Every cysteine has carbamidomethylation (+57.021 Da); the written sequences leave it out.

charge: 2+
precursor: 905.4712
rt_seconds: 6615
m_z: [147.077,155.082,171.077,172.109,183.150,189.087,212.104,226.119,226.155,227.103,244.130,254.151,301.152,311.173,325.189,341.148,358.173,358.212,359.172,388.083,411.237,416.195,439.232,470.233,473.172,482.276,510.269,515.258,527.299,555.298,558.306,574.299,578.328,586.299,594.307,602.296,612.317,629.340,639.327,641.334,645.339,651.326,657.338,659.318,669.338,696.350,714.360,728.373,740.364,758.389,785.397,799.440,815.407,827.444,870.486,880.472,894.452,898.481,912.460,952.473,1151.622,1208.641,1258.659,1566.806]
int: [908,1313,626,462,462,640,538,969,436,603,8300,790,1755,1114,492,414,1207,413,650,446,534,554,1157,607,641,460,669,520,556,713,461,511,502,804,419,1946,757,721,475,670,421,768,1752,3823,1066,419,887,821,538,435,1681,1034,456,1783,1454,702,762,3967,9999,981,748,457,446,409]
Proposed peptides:
- APGVGGAFAGIPGVGPFGGPQ, 0.99
Molecular formula: C84H124N22O23; Theoretical neutral mass: 1808.9210 Da; Error: +3.8 ppm; Explained intensity: 73%; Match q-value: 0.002; Species: Homo sapiens; Peptide ends: one end was not made by the enzyme
Explained peaks:
y1 147.077
internal PG 155.082
internal GGP 212.104
b3 226.119
y2-NH3 227.103
y2 244.130
internal PGV 254.151
y3 301.152
internal PGVG 311.173
b4 325.189
y4-NH3 341.148
y4 358.173
internal GPFG 359.172
a6 411.237
b6 439.232
a7 482.276
b7 510.269
internal PGVGPF 555.298
y6 602.296
a8 629.340
b8-H2O 639.327
b8 657.338
y7 659.318
b9 728.373
y8 758.389
b10 785.397
y9 815.407
a11 870.486
b11-H2O 880.472
b11 898.481
y10 912.460
b14 1151.622
b15 1208.641
b19 1566.806

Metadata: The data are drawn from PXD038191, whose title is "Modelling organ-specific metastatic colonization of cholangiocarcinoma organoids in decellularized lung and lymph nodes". The biological material was derived from Homo sapiens. Conditions of this sample: material: decellularized lung tissue. Cleaved with trypsin. MS/MS on Orbitrap Fusion Lumos, fragmentation by HCD.